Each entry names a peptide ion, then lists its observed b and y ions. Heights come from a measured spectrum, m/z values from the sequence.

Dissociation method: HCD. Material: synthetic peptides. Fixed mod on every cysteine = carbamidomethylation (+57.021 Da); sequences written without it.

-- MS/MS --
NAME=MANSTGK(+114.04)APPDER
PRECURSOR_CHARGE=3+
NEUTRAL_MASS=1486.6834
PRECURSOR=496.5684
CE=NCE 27
idx          mass         Abund        annotation
---------------------------------------------------
1            175.119      3.0          y1
2            203.085      10.0         b2
3            304.162      20.0         y2
4            307.151      45.0         y5^2
5            317.128      5.0          b3
6            342.669      2.0          y6^2
7            402.687      2.0          b7^2
8            404.160      3.0          b4
9            419.188      3.0          y3
10           438.206      2.0          b8^2
11           463.738      2.0          y7^2
12           486.732      1.0          b9^2
13           492.249      2.0          y8^2
14           505.208      2.0          b5
15           516.241      27.0         y4
16           542.773      3.0          y9^2
17           562.229      2.0          b6
18           586.289      7.0          y10^2
19           613.294      100.0        y5
20           643.310      9.0          y11^2
21           678.829      12.0         y12^2
22           684.331      25.0         y6
23           804.367      2.0          b7
24           875.404      8.0          b8
25           926.469      2.0          y7
26           983.490      4.0          y8
27           1084.538     1.0          y9

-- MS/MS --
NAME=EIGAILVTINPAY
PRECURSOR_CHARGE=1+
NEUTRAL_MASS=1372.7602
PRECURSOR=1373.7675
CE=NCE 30
idx          mass         Abund        annotation
---------------------------------------------------
1            350.171      46.0         y3
2            371.193      59.0         b4
3            464.214      23.0         y4
4            484.277      100.0        b5
5            597.361      65.0         b6
6            696.429      32.0         b7
7            797.477      16.0         b8

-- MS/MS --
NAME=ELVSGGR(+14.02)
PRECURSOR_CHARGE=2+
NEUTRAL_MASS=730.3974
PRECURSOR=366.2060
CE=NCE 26
idx          mass         Abund        annotation
---------------------------------------------------
1            189.135      5.0          y1
2            195.608      1.0          y4^2
3            243.134      17.0         b2
4            245.143      7.0          y5^2
5            246.156      3.0          y2
6            303.178      25.0         y3
7            390.210      100.0        y4
8            489.278      49.0         y5
9            602.362      1.0          y6

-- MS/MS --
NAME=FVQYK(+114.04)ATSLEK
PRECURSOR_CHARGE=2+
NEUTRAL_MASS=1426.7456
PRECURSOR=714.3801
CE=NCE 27
idx          mass         Abund        annotation
---------------------------------------------------
1            147.113      16.0         y1
2            247.144      36.0         b2
3            276.155      10.0         y2
4            375.203      47.0         b3
5            389.239      6.0          y3
6            445.751      2.0          y7^2
7            476.271      19.0         y4
8            527.282      7.0          y8^2
9            538.266      6.0          b4
10           577.319      23.0         y5
11           591.312      44.0         y9^2
12           640.846      23.0         y10^2
13           648.356      52.0         y6
14           780.404      13.0         b5
15           851.441      6.0          b6
16           890.494      48.0         y7
17           952.489      6.0          b7
18           1053.557     100.0        y8
19           1152.605     4.0          b9
20           1181.616     68.0         y9
21           1281.647     6.0          b10

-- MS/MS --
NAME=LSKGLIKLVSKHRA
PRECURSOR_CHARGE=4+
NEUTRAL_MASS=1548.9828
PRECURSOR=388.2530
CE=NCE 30
idx          mass         Abund        annotation
---------------------------------------------------
1            192.111      13.0         y3^2
2            201.123      4.0          b2
3            246.156      7.0          y2
4            299.675      7.0          y5^2
5            349.209      10.0         y6^2
6            370.755      3.0          b7^2
7            383.215      41.0         y3
8            386.240      7.0          b4
9            405.751      18.0         y7^2
10           407.931      4.0          y11^3
11           450.630      19.0         y12^3
12           469.798      29.0         y8^2
13           479.640      44.0         y13^3
14           499.324      9.0          b5
15           511.310      11.0         y4
16           526.340      13.0         y9^2
17           582.882      8.0          y10^2
18           598.342      49.0         y5
19           611.393      100.0        y11^2
20           612.408      28.0         b6
21           697.410      33.0         y6
22           810.494      25.0         y7
23           938.589      6.0          y8

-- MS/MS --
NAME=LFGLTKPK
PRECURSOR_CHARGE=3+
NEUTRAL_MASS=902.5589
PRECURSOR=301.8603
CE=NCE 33
idx          mass         Abund        annotation
---------------------------------------------------
1            147.113      29.0         y1
2            244.166      100.0        y2
3            261.160      4.0          b2
4            293.700      1.0          y5^2
5            318.181      5.0          b3
6            372.261      16.0         y3
7            473.308      24.0         y4
8            586.392      6.0          y5
9            643.414      28.0         y6

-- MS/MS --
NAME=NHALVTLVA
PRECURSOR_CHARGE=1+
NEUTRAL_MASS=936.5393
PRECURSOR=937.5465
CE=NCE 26
idx          mass         Abund        annotation
---------------------------------------------------
1            252.109      45.0         b2
2            323.146      77.0         b3
3            436.230      77.0         b4
4            535.299      100.0        b5
5            636.346      54.0         b6
6            749.430      63.0         b7
7            848.499      90.0         b8

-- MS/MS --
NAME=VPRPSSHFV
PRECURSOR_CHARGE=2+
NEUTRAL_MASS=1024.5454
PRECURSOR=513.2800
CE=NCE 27
idx          mass         Abund        annotation
---------------------------------------------------
1            118.086      2.0          y1
2            197.128      1.0          b2
3            265.155      38.0         y2
4            353.230      5.0          b3
5            381.206      100.0        b7^2
6            402.214      3.0          y3
7            415.219      2.0          y7^2
8            454.741      90.0         b8^2
9            463.746      65.0         y8^2
10           537.314      2.0          b5
11           624.346      13.0         b6
12           673.330      4.0          y6
13           761.405      78.0         b7
14           829.432      2.0          y7
15           926.484      7.0          y8

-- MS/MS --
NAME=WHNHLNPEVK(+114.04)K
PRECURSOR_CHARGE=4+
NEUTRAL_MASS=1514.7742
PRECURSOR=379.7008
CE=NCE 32
idx          mass         Abund        annotation
---------------------------------------------------
1            147.113      58.0         y1
2            288.127      24.0         b4^2
3            324.146      85.0         b2
4            344.669      23.0         b5^2
5            357.711      11.0         y5^2
6            389.251      16.0         y2
7            401.691      100.0        b6^2
8            438.188      42.0         b3
9            450.217      21.0         b7^2
10           488.319      9.0          y3
11           514.738      15.0         b8^2
12           539.804      8.0          y8^2
13           575.247      90.0         b4
14           688.331      31.0         b5
15           714.414      35.0         y5
16           802.374      49.0         b6

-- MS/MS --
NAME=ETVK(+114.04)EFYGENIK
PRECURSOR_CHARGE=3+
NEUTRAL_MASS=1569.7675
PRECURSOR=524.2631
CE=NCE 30
idx          mass         Abund        annotation
---------------------------------------------------
1            147.113      6.0          y1
2            260.197      5.0          y2
3            280.656      1.0          y5^2
4            362.187      12.0         y6^2
5            374.240      8.0          y3
6            435.721      2.0          y7^2
7            503.282      6.0          y4
8            560.304      100.0        y5
9            572.304      2.0          b4
10           621.312      9.0          y9^2
11           670.846      6.0          y10^2
12           701.346      2.0          b5
13           721.370      1.0          y11^2
14           723.367      65.0         y6
15           848.415      2.0          b6
16           870.436      17.0         y7
17           999.478      7.0          y8

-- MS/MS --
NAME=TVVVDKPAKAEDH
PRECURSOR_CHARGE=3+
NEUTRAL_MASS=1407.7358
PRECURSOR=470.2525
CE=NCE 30
idx          mass         Abund        annotation
---------------------------------------------------
1            156.077      19.0         y1
2            201.123      39.0         b2
3            271.104      8.0          y2
4            300.143      2.0          y5^2
5            300.192      5.0          b3
6            384.188      4.0          y7^2
7            448.235      17.0         y8^2
8            471.183      5.0          y4
9            505.749      19.0         y9^2
10           555.283      40.0         y10^2
11           599.278      4.0          y5
12           604.817      100.0        y11^2
13           654.351      3.0          y12^2
14           670.315      4.0          y6
15           767.368      45.0         y7
16           1010.490     8.0          y9

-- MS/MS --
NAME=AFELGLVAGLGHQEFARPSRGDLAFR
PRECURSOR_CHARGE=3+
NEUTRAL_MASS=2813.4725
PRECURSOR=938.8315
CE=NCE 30
idx          mass         Abund        annotation
---------------------------------------------------
1            175.119      28.6         y1
2            219.113      85.7         b2
3            348.155      71.4         b3
4            506.309      71.4         y4
5            518.261      42.8         b5
6            631.345      28.6         b6
7            696.878      14.3         y12^2
8            922.469      42.8         y16^2
9            1007.522     71.4         y18^2
10           1043.041     100.0        y19^2
11           1092.575     57.1         y20^2
12           1149.117     14.3         y21^2
13           1155.093     28.6         b22^2
14           1177.627     71.4         y22^2
15           1234.169     14.3         y23^2
16           1320.688     14.3         b25^2

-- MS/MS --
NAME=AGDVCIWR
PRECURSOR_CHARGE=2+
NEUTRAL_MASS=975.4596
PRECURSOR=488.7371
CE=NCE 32
idx          mass         Abund        annotation
---------------------------------------------------
1            129.066      15.0         b2
2            175.119      16.0         y1
3            244.093      52.0         b3
4            317.660      5.0          y4^2
5            343.161      4.0          b4
6            361.198      24.0         y2
7            367.194      4.0          y5^2
8            474.282      28.0         y3
9            503.192      2.0          b5
10           634.313      100.0        y4
11           733.381      30.0         y5
12           848.408      21.0         y6
13           905.430      21.0         y7